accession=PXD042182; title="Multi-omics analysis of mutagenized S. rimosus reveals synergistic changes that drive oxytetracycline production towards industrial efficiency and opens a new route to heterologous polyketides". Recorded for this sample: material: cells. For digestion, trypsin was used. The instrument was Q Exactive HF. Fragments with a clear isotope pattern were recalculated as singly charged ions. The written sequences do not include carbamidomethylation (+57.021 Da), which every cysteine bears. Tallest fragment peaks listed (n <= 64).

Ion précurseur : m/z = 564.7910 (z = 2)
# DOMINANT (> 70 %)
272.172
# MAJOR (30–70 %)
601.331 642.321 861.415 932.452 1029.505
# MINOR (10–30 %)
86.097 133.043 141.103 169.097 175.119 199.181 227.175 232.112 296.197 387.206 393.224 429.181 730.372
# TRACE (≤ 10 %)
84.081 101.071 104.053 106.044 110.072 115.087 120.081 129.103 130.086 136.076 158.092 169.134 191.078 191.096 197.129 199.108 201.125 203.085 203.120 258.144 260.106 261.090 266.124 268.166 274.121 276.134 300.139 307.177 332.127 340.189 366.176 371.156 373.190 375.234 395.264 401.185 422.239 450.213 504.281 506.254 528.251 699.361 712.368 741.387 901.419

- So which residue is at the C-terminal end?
  Arginine, written R.

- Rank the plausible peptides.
  VPAMEPELSR (0.99)

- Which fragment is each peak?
  86.097 -> L/I immonium | 104.053 -> M immonium | 158.092 -> y(1)-NH3 | 169.134 -> a(2) | 175.119 -> y(1) | 197.129 -> b(2) | 268.166 -> b(3) | 300.139 -> int(PAM) | 332.127 -> int(AME) | 340.189 -> int(PEL) | 375.234 -> y(3) | 429.181 -> int(PAME) | 504.281 -> y(4) | 506.254 -> y(9)-H2O++ | 528.251 -> b(5) | 601.331 -> y(5) | 712.368 -> y(6)-H2O | 730.372 -> y(6) | 861.415 -> y(7) | 932.452 -> y(8) | 1029.505 -> y(9)

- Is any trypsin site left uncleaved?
  Zero missed sites.

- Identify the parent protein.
  Glyoxalase-like domain protein (SRIMR7_01140, A0ABY3YSU9), residues 74 to 83.

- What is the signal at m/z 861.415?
  m/z 861.415 is labelled y(7), which refers to the last 7 residues (MEPELSR), charge 1+.